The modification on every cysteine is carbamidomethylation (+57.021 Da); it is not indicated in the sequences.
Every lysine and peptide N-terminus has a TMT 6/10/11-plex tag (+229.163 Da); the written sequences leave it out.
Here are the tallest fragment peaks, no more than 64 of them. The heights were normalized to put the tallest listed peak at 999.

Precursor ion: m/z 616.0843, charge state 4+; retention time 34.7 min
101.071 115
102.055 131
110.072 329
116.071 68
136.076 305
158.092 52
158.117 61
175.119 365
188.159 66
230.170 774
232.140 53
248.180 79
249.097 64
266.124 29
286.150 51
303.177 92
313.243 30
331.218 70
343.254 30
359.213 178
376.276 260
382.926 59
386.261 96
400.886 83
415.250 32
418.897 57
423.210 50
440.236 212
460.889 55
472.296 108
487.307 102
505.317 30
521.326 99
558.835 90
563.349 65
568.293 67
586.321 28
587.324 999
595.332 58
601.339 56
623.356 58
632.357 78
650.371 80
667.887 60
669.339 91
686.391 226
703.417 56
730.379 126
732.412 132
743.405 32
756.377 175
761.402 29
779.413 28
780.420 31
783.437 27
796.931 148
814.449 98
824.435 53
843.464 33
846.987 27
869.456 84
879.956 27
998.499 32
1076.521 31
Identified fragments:
imm. Q	101.071
imm. E	102.055
imm. H	110.072
imm. Y	136.076
y1-NH3+	158.092
y1+	175.119
whole tag	230.170
int(QH)	266.124
y2-NH3+	286.150
y2+	303.177
a1+	331.218
b1+	359.213
y3-NH3+	423.210
y3+	440.236
b2+	472.296
int(KE)	487.307
int(YK)	521.326
y4+	568.293
b3+	587.324
int(YKE-H2O)	632.357
int(YKE)	650.371
b7++	667.887
y5+	669.339
b4+	686.391
b8++	732.412
y6+	756.377
int(YKEE)	779.413
b9++	796.931
b5+	814.449
y11++	824.435
y7+	869.456
y12-NH3++	879.956
y8+	998.499
Call: EIDVQYKEELSTQHQR (secure)
Molecular formula: C101[13C]8H175N27[15N]2O35
Calculated mass: 2460.3014 Da
Intensity explained: 74%
Backbone bonds with an ion: 14 of 15

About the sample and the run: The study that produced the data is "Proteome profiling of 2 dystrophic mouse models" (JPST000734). The biological material was derived from Mus musculus. Conditions of this sample: strain: C57BL/6 background; material: tibialis anterior muscle; health: mixed: healthy and Duchenne muscular dystrophy models; multiplexed genotypes: wild type, mdx, mdx52 (3 mice each); fraction: IEF fraction 72. The protein sample was treated with trypsin for digestion. Precursors were fragmented using HCD; instrument: Q Exactive.